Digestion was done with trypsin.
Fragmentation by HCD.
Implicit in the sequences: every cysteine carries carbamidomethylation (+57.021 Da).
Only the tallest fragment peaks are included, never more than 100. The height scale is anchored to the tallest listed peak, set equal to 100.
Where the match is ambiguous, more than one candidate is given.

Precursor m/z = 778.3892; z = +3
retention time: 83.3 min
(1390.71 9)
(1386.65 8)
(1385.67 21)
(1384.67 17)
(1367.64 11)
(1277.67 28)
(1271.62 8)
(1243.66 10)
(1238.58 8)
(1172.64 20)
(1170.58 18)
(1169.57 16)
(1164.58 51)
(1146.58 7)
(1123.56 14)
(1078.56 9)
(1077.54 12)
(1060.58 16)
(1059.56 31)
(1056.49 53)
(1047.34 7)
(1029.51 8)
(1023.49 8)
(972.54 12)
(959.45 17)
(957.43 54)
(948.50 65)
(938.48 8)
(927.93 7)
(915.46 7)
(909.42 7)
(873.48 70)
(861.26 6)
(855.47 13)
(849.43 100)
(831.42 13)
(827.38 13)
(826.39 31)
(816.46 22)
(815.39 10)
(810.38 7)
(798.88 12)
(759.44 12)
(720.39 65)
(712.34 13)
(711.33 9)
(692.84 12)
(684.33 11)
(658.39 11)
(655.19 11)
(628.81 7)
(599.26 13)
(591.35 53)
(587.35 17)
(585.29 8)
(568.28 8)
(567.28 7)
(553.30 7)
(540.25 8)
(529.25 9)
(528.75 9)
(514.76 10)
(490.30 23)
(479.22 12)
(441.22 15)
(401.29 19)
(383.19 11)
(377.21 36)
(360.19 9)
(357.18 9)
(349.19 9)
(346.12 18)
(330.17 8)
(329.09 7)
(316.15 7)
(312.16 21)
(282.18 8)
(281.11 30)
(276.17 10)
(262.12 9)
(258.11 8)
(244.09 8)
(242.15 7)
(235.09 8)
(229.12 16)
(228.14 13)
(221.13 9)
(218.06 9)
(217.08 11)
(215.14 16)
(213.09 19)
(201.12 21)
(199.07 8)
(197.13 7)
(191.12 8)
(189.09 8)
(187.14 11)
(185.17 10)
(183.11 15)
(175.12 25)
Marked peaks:
175.12  y(1)
276.17  y(2)
377.21  y(3)
490.30  y(4)
591.35  y(5)
720.39  y(6)
849.43  y(7)
948.50  y(8)
1077.54  y(9)
1164.58  y(10)
1277.67  y(11)
599.26  b(5)
712.34  b(6)
826.39  b(7)
957.43  b(8)
479.22  b(8) 2+
1056.49  b(9)
528.75  b(9) 2+
1169.57  b(10)
585.29  b(10) 2+
628.81  b(11) 2+
1385.67  b(12)
1029.51  b(18) 2+
360.19  y(3)-NH3
831.42  y(7)-H2O
1146.58  y(10)-H2O
1238.58  b(11)-H2O
1367.64  b(12)-H2O
684.33  b(12)-H2O 2+
798.88  b(14)-NH3 2+
191.12  a(2)
183.11  LS-H2O internal
187.14  TI-CO internal
189.09  SE-CO internal
197.13  TI-H2O internal
199.07  SE-H2O internal
201.12  LS internal
215.14  TI internal
217.08  SE internal
228.14  LN internal
229.12  EV internal
244.09  DQ internal
312.16  LSE-H2O internal
316.15  SEV internal
330.17  LSE internal
529.25  b(9) 2+ M+1
1170.58  b(10) M+1
Leading candidate: AFDQHLNMVLSEVEETITTR
Conf.: confident
Competing matches: none
Error: +3.8 ppm | Intensity explained: 60% | Backbone bonds with an ion: 15 of 19 | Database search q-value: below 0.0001 | Residues whose order the peaks leave open: A1-H5